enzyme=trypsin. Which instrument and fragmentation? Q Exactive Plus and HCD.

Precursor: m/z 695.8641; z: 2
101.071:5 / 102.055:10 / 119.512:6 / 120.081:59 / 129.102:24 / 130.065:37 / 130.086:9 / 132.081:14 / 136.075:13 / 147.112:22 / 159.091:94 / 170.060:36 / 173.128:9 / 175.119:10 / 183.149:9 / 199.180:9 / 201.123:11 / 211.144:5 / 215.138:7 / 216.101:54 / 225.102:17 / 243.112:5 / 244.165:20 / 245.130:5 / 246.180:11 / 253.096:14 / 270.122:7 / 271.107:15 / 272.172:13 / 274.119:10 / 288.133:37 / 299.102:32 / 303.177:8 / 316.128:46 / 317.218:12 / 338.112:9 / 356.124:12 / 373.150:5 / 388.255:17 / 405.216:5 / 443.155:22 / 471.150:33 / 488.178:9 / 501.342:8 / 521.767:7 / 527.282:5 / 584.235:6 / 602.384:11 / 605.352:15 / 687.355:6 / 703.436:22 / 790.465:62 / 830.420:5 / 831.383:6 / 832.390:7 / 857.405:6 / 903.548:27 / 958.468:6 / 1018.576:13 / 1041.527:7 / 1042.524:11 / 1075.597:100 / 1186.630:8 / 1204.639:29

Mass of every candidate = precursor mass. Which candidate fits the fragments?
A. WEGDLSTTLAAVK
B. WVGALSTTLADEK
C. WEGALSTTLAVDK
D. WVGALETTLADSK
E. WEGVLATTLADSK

Answer: A
Per candidate, the matched b and y ions number 15 for A, 2 for B, 6 for C, 2 for D and 6 for E.

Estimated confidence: very strong, 99%
Matched peaks: 147.112 [y1 +K], 246.180 [y2 +V], 317.218 [y3 +A], 388.255 [y4 +A], 501.342 [y5 +L], 602.384 [y6 +T], 703.436 [y7 +T], 790.465 [y8 +S], 903.548 [y9 +L], 1018.576 [y10 +D], 1075.597 [y11 +G], 1204.639 [y12 +E], 316.128 [b2 +WE], 373.150 [b3 +G], 488.178 [b4 +D], 129.102 [y1-18], 130.086 [y1-17], 1186.630 [y12-18], 288.133 [a2], 687.355 [p-17^2], 173.128 [LS-28 internal], 201.123 [LS internal], 215.138 [TL internal], 102.055 [E immonium], 159.091 [W immonium]